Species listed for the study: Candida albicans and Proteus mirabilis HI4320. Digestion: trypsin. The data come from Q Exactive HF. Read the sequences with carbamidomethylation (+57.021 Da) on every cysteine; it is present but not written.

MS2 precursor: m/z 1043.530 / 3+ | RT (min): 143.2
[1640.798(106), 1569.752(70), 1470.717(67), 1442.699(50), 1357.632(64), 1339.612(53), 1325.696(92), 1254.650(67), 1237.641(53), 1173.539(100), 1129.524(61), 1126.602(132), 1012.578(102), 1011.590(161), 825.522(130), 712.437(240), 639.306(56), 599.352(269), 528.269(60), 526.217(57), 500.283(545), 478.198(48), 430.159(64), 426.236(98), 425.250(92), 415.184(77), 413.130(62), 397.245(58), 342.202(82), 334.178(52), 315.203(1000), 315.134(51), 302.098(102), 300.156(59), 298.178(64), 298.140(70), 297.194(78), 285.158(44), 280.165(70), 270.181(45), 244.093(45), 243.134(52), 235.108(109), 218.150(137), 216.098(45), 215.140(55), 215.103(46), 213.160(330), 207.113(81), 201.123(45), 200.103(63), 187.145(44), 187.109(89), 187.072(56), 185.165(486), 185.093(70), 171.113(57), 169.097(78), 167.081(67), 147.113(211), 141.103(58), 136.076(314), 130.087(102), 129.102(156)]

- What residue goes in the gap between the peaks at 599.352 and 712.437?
  The residue matching the gap of 113.085 is leucine or isoleucine (L/I), residue mass 113.084.

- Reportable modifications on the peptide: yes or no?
  Yes, the peptide bears deamidation on N4.

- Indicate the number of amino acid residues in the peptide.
  30 amino acid residues.

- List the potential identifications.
  VIEN(deam)GEGDRTTPSIVAYAQDGEILVGQPAK
Confidence: 0.85
Close rivals: anything else (0.15)

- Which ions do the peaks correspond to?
  129.102 [y1-H2O]; 130.087 [y1-NH3]; 136.076 [imm(Y)]; 141.103 [int PA-CO]; 147.113 [y1]; 167.081 [int PS-H2O]; 169.097 [int PA]; 171.113 [int VA]; 185.093 [int PS]; 185.165 [a2]; 187.072 [int GE]; 200.103 [int AQ]; 201.123 [y2-NH3]; 207.113 [int AY-CO]; 213.160 [b2]; 215.140 [int IE-CO]; 216.098 [int QD-CO]; 218.150 [y2]; 235.108 [int AY]; 243.134 [int IE]; 244.093 [int QD]; 270.181 [int LVG]; 285.158 [int VGQ]; 297.194 [y3-H2O]; 298.178 [y3-NH3]; 300.156 [int TTP]; 302.098 [int EN(deam)G]; 315.203 [y3]; 334.178 [int VAY]; 342.202 [b3]; 397.245 [int PSIV]; 415.184 [int IEN(deam)G]; 425.250 [y4-H2O]; 426.236 [y4-NH3]; 430.159 [int QDGE]; 500.283 [y5]; 599.352 [y6]; 712.437 [y7]; 825.522 [y8]; 1011.590 [y10]; 1126.602 [y11]; 1173.539 [b11]; 1237.641 [y12-NH3]; 1325.696 [y13]; 1339.612 [b13-H2O]; 1357.632 [b13]; 1470.717 [b14]; 1640.798 [b16]

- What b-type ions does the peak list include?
  b2, b3, b11, b13, b14 and b16.